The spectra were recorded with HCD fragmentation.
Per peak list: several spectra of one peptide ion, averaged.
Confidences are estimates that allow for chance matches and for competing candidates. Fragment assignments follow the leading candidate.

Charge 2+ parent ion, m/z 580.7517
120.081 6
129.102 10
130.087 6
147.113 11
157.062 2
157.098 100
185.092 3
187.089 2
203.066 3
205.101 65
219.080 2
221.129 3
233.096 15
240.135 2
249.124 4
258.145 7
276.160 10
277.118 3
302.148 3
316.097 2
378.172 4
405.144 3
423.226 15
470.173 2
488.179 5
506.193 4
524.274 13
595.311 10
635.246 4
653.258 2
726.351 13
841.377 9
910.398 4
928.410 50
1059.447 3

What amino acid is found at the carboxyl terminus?
Lysine, K.

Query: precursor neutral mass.
1159.489 Da, where the mass equals 2 times (m/z − 1.00728).

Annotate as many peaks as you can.
147.113  y1
423.226  y3
524.274  y4
595.311  y5
726.351  y6
841.377  y7
928.410  y8
1059.447  y9
233.096  b2
129.102  y1-H2O
130.087  y1-NH3
258.145  y2-H2O
910.398  y8-H2O
205.101  a2
203.066  int. SD
219.080  int. MS
221.129  int. TF-CO
249.124  int. TF
277.118  int. FE
378.172  int. TFE
405.144  int. SDMA
120.081  imm(F)

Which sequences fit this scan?
TMSDMATFEK (confident)